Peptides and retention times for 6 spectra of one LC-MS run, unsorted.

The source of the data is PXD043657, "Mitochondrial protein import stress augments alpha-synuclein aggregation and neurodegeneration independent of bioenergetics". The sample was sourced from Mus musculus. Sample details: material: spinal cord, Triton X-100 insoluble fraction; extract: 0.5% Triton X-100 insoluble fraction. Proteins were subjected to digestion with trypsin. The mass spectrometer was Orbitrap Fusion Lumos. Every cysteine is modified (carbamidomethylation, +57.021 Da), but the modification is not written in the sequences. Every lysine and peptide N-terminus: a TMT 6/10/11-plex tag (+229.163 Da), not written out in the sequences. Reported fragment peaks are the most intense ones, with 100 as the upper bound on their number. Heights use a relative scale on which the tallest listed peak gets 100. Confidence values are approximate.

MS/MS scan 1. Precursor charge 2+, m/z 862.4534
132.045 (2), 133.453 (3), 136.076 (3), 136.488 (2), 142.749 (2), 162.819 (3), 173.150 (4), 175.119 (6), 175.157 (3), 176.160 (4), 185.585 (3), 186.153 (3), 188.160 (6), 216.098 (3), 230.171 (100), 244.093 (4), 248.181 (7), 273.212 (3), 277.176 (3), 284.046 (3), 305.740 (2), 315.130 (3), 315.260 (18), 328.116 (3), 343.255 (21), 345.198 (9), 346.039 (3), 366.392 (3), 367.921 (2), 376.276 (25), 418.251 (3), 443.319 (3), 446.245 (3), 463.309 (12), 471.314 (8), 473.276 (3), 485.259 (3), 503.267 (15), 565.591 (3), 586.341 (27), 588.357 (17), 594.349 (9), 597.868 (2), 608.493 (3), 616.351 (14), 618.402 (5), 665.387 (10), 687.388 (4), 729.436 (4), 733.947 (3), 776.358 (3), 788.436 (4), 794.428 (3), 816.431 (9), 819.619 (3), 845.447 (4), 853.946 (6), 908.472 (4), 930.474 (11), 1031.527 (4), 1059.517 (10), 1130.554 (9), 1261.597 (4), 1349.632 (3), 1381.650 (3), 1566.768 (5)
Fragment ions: y1+ +K (376.276); y2+ +S (463.309); y3+ +M (594.349); y4+ +A (665.387); y5+ +E (794.428); y6+ +N (908.472); y10+ (1381.650); b1+ +L (343.255); b2+ +Q (471.314); b3+ +D (586.341); b4+ +T (687.388); b5+ +E (816.431); b6+ +N (930.474); b7+ +E (1059.517); b8+ +A (1130.554); b9+ +M (1261.597); a1+ (315.260); a2+ (443.319); a5+ (788.436); a7+ (1031.527); precursor-NH3++ (853.946); int(NEA) (315.130); whole tag (230.171)
Leading candidate: LQDTENEAMSK (0.99)
Recorded at 68.9 min

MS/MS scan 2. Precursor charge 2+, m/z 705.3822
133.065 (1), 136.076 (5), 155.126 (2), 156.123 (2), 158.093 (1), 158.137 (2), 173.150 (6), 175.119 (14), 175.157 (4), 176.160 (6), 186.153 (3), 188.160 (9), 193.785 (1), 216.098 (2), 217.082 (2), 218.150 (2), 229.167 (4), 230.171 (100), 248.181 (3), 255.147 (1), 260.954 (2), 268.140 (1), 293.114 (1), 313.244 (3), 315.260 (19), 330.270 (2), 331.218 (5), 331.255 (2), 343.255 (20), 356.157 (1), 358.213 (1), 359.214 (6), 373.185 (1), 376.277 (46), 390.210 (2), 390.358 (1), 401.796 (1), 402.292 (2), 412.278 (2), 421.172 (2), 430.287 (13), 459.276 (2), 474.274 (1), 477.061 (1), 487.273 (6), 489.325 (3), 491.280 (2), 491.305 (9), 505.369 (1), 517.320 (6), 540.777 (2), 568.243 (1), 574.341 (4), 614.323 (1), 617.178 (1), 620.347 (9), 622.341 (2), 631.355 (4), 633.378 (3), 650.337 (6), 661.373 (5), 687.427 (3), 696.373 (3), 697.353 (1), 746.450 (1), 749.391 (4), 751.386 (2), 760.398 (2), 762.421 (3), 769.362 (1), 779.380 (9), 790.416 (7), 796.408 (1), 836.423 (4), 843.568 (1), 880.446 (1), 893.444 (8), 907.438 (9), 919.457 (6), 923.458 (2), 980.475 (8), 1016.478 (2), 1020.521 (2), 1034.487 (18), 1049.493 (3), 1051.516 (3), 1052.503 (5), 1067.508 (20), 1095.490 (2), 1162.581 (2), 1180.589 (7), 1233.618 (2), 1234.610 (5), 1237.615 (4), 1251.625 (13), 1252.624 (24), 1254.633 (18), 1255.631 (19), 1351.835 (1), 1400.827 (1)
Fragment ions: y1+ +K (376.277); y2+ +D (491.305); y3+ +E (620.347); y4+ +E (749.391); y5+ +S (836.423); y6+ +G (893.444); y7+ +S (980.475); y8+ +S (1067.508); b1+ +L (343.255); b2+ +S (430.287); b3+ +S (517.320); b4+ +G (574.341); b5+ +S (661.373); b6+ +E (790.416); b7+ +E (919.457); b8+ +D (1034.487); y2-NH3+ (474.274); y8-H2O+ (1049.493); b2-H2O+ (412.278); b8-H2O+ (1016.478); a1+ (315.260); a2+ (402.292); a3+ (489.325); a5+ (633.378); a6+ (762.421); precursor-H2O++ (696.373); whole tag (230.171)
Leading candidate: LSSGSEEDK (0.99)
Probably co-isolated: EQYEQLSQR [z=2] - y1+ (175.119); y3+ (390.210); b2+ (487.273); y5+ (631.355); b3+ (650.337); y6+ (760.398); b4+ (779.380); b5+ (907.438); y7+ (923.458); b6+ (1020.521); y8+ (1051.516)
Recorded at 43.9 min

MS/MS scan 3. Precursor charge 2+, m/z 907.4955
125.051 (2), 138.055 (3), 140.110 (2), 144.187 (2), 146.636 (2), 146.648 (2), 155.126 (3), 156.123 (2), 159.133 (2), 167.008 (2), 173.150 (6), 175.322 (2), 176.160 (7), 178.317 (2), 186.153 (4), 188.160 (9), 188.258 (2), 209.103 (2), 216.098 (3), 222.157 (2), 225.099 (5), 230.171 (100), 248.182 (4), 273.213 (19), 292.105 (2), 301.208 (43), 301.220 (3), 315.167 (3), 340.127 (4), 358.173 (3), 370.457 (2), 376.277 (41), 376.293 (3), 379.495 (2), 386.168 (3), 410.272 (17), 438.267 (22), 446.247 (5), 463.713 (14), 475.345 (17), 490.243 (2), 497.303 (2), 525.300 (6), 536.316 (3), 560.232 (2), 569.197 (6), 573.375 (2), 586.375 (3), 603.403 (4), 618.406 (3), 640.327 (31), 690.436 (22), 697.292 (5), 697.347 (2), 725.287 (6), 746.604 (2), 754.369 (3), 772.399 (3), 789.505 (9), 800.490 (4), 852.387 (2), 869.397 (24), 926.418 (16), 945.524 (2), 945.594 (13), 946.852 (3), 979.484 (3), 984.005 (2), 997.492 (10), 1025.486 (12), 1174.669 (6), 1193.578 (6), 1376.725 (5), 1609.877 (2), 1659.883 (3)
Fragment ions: y1+ +K (376.277); y2+ +V (475.345); y3+ +Q (603.403); y4+ +S (690.436); y5+ +V (789.505); y7+ +GV (945.594); y10+ +GGD (1174.669); y12+ +SD (1376.725); b1+ +A (301.208); b2+ +H (438.267); b3+ +S (525.300); b4+ +D (640.327); b5+ +G (697.347); b6+ +G (754.369); b7+ +D (869.397); b8+ +G (926.418); b8++ (463.713); b9+ +V (1025.486); y3-NH3+ (586.375); b11-H2O+ (1193.578); a1+ (273.213); a2+ (410.272); a3+ (497.303); a9+ (997.492); int(SQ) (216.098); int(HS) (225.099); int(VSQ) (315.167); int(HSD) (340.127); whole tag (230.171)
Leading candidate: AHSDGGDGVVSQVK (0.99)
Recorded at 45.7 min

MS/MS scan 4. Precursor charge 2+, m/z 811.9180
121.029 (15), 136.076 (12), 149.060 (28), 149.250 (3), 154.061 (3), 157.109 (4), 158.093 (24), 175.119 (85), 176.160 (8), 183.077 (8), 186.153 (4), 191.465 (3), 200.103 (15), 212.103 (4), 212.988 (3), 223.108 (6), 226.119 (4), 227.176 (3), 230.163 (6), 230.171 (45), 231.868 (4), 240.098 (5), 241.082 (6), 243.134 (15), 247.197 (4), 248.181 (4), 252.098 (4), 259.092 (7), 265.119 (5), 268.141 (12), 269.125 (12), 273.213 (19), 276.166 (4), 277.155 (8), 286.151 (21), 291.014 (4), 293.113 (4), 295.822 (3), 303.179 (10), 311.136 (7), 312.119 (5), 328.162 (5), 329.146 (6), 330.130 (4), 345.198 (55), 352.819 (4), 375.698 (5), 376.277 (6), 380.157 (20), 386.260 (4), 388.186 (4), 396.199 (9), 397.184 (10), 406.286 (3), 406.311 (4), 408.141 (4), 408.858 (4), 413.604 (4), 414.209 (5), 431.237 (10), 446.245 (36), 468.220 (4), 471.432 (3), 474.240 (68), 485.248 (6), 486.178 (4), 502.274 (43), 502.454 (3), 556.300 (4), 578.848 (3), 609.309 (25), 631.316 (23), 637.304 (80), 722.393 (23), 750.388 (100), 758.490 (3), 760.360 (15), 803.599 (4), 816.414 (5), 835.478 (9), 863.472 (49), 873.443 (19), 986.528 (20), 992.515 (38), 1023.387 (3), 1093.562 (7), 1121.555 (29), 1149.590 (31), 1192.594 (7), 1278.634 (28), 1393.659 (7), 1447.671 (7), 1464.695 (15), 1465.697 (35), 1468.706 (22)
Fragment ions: y1+ +R (175.119); y2+ +Q (303.179); y3+ +Q (431.237); y4+ +A (502.274); y5+ +E (631.316); y6+ +E (760.360); y7+ +L (873.443); y8+ +L (986.528); y9+ +Y (1149.590); y10+ +E (1278.634); b1+ +D (345.198); b2+ +E (474.240); b3+ +Y (637.304); b4+ +L (750.388); b5+ +L (863.472); b6+ +E (992.515); b7+ +E (1121.555); b8+ +A (1192.594); y1-H2O+ (157.109); y1-NH3+ (158.093); y2-NH3+ (286.151); y3-NH3+ (414.209); y4-NH3+ (485.248); a2+ (446.245); a3+ (609.309); a4+ (722.393); a5+ (835.478); a7+ (1093.562); int(AQ) (200.103); int(LL) (227.176); int(EE-H2O) (241.082); int(LE) (243.134); int(EE) (259.092); int(EY-CO) (265.119); int(YL) (277.155); int(EY) (293.113); int(EAQ-H2O) (311.136); int(EEA-H2O) (312.119); int(AQQ) (328.162); int(EAQ) (329.146); int(EEA) (330.130); immonium Y (136.076); whole tag (230.171)
Leading candidate: DEYLLEEAQQR (0.99)
Recorded at 83.9 min

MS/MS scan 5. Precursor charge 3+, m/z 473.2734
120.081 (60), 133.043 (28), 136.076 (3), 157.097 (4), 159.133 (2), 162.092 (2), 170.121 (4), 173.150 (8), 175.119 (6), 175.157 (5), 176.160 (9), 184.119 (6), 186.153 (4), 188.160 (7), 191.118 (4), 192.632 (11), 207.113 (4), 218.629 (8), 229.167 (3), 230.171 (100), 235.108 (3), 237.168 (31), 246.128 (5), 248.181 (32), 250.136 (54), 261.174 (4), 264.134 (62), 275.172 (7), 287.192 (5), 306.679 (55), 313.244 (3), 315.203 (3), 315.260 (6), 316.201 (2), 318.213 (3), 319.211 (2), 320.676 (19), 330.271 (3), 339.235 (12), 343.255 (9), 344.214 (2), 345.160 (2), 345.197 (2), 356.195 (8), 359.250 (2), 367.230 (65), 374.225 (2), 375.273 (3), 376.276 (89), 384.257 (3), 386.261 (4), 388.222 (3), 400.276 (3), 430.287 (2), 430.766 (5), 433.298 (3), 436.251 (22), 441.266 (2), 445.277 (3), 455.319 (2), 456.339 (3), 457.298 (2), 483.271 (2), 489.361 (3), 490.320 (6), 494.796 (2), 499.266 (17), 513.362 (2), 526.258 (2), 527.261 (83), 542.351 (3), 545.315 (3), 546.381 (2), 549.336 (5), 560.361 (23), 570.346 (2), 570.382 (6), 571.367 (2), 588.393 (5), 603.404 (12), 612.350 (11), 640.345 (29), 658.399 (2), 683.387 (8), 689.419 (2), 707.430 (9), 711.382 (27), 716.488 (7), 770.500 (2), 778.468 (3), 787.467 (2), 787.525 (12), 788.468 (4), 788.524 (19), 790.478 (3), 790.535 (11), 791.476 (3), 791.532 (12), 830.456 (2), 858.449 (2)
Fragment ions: y1+ +K (376.276); y2++ +P (237.168); y3+ +S (560.361); y4+ +F (707.430); y5+ +A (778.468); b1+ +H (367.230); b1++ (184.119); b2+ +C (527.261); b2++ (264.134); b3+ +L (640.345); b3++ (320.676); b4+ +A (711.382); b4++ (356.195); b5+ +F (858.449); y1-NH3+ (359.250); y2-H2O+ (455.319); y3-H2O+ (542.351); y4-H2O+ (689.419); a1+ (339.235); a2+ (499.266); a3+ (612.350); a4+ (683.387); a5+ (830.456); int(FS-CO) (207.113); int(FS) (235.108); int(CLA) (345.160); immonium F (120.081); immonium C(cam) (133.043); whole tag (230.171)
Leading candidate: HCLAFSPK (0.99)
Recorded at 56.5 min

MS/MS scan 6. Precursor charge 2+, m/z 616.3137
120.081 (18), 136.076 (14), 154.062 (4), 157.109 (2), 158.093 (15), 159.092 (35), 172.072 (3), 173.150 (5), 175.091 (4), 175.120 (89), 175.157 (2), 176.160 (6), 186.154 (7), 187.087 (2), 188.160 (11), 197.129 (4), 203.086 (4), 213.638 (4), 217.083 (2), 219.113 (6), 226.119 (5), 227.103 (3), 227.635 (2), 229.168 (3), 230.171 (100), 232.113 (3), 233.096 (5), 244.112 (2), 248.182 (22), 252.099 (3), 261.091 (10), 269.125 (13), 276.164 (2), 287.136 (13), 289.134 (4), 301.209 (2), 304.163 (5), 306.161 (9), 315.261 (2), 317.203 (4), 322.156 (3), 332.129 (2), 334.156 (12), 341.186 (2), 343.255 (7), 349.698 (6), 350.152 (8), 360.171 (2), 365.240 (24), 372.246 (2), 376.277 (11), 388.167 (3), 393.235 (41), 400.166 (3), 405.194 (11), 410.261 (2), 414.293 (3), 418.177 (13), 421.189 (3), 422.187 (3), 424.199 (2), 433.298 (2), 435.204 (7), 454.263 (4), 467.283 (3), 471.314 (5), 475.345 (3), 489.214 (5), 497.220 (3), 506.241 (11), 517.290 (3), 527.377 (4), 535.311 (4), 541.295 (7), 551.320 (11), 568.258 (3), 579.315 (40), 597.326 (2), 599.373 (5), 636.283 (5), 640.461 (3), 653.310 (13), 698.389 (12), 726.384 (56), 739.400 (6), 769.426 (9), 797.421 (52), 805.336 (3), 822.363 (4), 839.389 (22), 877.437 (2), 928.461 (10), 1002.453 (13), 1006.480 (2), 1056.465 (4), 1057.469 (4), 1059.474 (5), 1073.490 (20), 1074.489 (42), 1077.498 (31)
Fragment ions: y1+ +R (175.120); y2+ +E (304.163); y3+ +M (435.204); y4+ +A (506.241); y5+ +F (653.310); y6+ +W (839.389); b1+ +Y (393.235); b2+ +W (579.315); b3+ +F (726.384); b4+ +A (797.421); b5+ +M (928.461); y1-H2O+ (157.109); y1-NH3+ (158.093); y2-NH3+ (287.136); y3-NH3+ (418.177); y4-NH3+ (489.214); y5-NH3+ (636.283); y6-NH3+ (822.363); a1+ (365.240); a2+ (551.320); a3+ (698.389); a4+ (769.426); int(AM-CO) (175.091); int(AM) (203.086); int(FA) (219.113); int(ME-CO) (233.096); int(ME) (261.091); int(WF-CO) (306.161); int(AME) (332.129); int(WF) (334.156); int(FAM) (350.152); int(WFA) (405.194); immonium F (120.081); immonium Y (136.076); immonium W (159.092); whole tag (230.171)
Leading candidate: YWFAMER (0.99)
Recorded at 89.3 min